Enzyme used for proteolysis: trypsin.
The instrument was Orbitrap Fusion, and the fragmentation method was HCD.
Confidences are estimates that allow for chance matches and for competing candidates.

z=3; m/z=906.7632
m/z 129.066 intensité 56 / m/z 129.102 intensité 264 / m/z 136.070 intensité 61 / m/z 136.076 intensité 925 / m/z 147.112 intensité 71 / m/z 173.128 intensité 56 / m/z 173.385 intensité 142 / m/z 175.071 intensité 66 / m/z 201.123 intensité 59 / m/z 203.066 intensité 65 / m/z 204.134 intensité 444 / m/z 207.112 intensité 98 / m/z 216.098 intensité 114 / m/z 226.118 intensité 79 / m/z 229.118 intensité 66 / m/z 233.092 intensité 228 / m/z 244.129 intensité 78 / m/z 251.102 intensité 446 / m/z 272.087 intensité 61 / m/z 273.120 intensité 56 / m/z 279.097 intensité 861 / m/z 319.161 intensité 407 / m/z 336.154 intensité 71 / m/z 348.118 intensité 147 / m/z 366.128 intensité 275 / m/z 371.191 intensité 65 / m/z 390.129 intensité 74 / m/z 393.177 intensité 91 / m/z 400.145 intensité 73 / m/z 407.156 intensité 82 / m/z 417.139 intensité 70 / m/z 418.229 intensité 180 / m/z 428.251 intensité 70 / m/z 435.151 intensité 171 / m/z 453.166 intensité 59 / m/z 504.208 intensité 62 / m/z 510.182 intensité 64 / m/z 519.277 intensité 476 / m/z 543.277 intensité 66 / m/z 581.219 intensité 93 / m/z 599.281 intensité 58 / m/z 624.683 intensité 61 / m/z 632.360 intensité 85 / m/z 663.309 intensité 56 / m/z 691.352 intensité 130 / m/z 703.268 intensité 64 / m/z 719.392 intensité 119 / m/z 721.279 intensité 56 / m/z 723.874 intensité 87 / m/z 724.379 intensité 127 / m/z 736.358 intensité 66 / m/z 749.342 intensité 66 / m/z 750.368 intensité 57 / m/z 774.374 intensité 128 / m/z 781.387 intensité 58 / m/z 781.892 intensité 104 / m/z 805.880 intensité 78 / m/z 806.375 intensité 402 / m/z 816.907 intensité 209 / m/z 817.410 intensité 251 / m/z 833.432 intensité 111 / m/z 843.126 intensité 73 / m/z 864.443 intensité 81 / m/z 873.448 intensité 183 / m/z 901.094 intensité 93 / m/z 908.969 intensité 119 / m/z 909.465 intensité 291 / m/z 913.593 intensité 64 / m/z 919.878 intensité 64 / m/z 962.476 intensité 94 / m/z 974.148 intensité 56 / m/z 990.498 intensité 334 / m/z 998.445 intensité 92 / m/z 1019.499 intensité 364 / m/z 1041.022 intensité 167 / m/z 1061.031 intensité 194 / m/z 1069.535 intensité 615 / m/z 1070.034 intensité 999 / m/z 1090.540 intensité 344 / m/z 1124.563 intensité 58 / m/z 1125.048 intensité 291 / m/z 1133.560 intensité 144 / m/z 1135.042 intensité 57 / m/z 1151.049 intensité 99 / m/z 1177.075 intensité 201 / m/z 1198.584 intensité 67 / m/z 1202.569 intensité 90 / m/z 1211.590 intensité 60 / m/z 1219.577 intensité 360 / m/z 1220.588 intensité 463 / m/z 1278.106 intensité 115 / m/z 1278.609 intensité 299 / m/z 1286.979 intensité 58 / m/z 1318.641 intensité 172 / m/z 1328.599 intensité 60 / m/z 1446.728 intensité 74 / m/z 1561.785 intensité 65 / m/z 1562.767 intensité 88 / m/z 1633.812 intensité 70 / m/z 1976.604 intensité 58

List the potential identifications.
YDSSQGTYALADKVEAGENSITVDGK
How sure: 0.99
Other contenders: none

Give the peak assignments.
internal-AG	129.066
y1-H2O	129.102
immonium Y	136.076
y1	147.112
internal-SI-CO	173.128
internal-SS	175.071
internal-SI	201.123
internal-DS	203.066
y2	204.134
internal-SQ	216.098
internal-VE	229.118
internal-DK	244.129
a2	251.102
internal-SQG	273.120
b2	279.097
y3	319.161
internal-TYA	336.154
b3-H2O	348.118
b3	366.128
internal-ALAD	371.191
internal-GTYA	393.177
y4	418.229
internal-LADK	428.251
b4-H2O	435.151
y5	519.277
b5	581.219
y6	632.360
y7	719.392
b7-H2O	721.279
y14++	723.874
y14++ M+1	724.379
y15++	781.387
y15++ M+1	781.892
y16++	816.907
y16++ M+1	817.410
y8	833.432
y17-H2O++	864.443
y17++	873.448
p-NH3+++	901.094
y18++	908.969
y9	962.476
y19++	990.498
y10	1019.499
y20++	1041.022
y21++	1069.535
y21++ M+1	1070.034
y11	1090.540
y22-H2O++	1124.563
y22-NH3++	1125.048
y22++	1133.560
y23++	1177.075
y24-H2O++	1211.590
y12	1219.577
y24++	1220.588
y25++	1278.106
y25++ M+1	1278.609
y13	1318.641
y14	1446.728

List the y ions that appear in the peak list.
y1, y2, y3, y4, y5, y6, y7, y8, y9, y10, y11, y12, y13, y14, y15, y16, y17, y18, y19, y20, y21, y22, y23, y24 and y25.

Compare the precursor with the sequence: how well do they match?
The calculated value is m/z 906.7629, and the resulting error is +0.4 ppm.